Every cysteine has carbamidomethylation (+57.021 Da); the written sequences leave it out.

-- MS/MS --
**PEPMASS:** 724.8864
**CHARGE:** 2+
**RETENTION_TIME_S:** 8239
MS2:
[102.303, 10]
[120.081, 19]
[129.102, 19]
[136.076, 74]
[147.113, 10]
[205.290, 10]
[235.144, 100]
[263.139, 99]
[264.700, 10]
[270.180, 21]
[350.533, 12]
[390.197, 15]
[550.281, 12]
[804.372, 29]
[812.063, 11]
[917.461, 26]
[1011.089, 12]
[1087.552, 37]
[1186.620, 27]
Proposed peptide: VYVGIIDEGLNEK
Reliability: 99%
Modified residues: none
Chemical formula: C65H105N15O22
Calculated monoisotopic mass: 1447.7559 Da
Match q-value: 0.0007
From protein: uracil phosphoribosyltransferase (LOC112286473, A0A2K1K4D0)
Position in protein: 267-279
Order not shown by the fragments: V1-Y2, G4-I5, D7-L10, N11-E12
Labelled peaks: 235.144: a2; 263.139: b2; 136.076: Y immonium; 1087.552: y10; 804.372: y7; 1186.620: y11; 917.461: y8; 270.180: int. VGI; 129.102: y1-H2O; 390.197: y3; 147.113: y1

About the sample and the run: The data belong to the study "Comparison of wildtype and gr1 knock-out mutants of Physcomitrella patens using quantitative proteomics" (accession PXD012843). Organism of origin: Physcomitrium patens. Digestion of the proteins employed trypsin. Note that the data were acquired on Q Exactive with HCD fragmentation.